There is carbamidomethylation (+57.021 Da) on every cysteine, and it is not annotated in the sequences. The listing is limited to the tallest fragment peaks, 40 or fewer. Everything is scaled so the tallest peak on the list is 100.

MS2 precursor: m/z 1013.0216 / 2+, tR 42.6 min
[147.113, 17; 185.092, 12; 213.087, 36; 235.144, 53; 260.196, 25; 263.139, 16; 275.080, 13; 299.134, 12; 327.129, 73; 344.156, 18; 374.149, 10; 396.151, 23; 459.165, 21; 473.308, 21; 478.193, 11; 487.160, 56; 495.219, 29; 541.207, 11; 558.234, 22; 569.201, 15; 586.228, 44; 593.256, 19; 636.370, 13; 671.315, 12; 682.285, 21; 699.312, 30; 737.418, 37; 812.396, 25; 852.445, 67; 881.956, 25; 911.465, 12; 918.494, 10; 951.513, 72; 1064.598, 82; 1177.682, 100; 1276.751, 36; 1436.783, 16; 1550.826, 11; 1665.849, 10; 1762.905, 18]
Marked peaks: y1 +K = 147.113 | y2 +L = 260.196 | y4 +NV = 473.308 | y5 +Y = 636.370 | y6 +T = 737.418 | y7 +D = 852.445 | y8 +V = 951.513 | y9 +L = 1064.598 | y10 +L = 1177.682 | y11 +V = 1276.751 | y12 +C = 1436.783 | y13 +N = 1550.826 | y14 +D = 1665.849 | y15 +P = 1762.905 | y15(2+) = 881.956 | b2 +VY = 263.139 | a2 = 235.144 | PD-CO internal = 185.092 | PD internal = 213.087 | NC internal = 275.080 | PDN internal = 327.129 | NCV internal = 374.149 | PDNC internal = 487.160 | PDNCV internal = 586.228 | PDNCVL internal = 699.312
Best hit: VYPDNCVLLVDTYNVLK
Confidence: 0.99
Error: -0.1 ppm | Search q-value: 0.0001 | From protein: Nicotinate phosphoribosyltransferase (Cthe_1177, A3DEN0)

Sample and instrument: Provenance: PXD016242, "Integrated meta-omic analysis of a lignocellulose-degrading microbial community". The sample: organism: SEM1b microbial consortium (Ruminiclostridium thermocellum, Coprothermobacter proteolyticus, Methanothermobacter thermautotrophicus and others); material: cells from culture; medium: spruce cellulose medium; time: 18 h. Cleaved with trypsin. Measured on Q Exactive (HCD).